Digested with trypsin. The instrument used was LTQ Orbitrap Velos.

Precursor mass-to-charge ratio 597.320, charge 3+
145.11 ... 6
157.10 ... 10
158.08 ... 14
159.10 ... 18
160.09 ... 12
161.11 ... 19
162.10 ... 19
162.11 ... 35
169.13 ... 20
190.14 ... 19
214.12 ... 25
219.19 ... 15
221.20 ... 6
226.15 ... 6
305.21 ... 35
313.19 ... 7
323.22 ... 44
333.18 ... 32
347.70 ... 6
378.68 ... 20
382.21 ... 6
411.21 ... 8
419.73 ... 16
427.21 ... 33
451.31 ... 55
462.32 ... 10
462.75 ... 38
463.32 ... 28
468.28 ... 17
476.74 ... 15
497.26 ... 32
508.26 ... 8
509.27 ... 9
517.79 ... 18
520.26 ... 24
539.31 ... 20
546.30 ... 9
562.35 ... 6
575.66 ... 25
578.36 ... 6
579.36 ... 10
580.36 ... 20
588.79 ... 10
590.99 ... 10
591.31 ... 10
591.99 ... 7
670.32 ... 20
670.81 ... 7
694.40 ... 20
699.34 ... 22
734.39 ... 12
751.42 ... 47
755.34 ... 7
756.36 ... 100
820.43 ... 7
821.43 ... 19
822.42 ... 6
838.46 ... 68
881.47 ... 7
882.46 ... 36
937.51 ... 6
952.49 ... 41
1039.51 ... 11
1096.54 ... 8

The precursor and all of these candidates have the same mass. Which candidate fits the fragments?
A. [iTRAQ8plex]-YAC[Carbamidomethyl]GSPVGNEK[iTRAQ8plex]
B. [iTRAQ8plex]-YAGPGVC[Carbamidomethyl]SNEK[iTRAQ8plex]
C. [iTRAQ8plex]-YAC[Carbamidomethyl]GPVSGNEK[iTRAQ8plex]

C, sequence [iTRAQ8plex]-YAC[Carbamidomethyl]GPVSGNEK[iTRAQ8plex].

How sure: 0.99
Peak labels:
756.36  b4
838.46  y5
451.31  y1
751.42  y4
952.49  b6
305.21  tag ion
699.34  b3
694.40  y3
539.31  b2
580.36  y2
821.43  y5-NH3
517.79  y7(2+)
468.28  b1
419.73  y5(2+)
734.39  y4-NH3
1039.51  b7
591.31  precursor-H2O(3+)
546.30  y8(2+)
509.27  y7-NH3(2+)
1096.54  b8
411.21  y5-NH3(2+)
820.43  y5-H2O
347.70  y3(2+)
562.35  y2-H2O
937.51  y6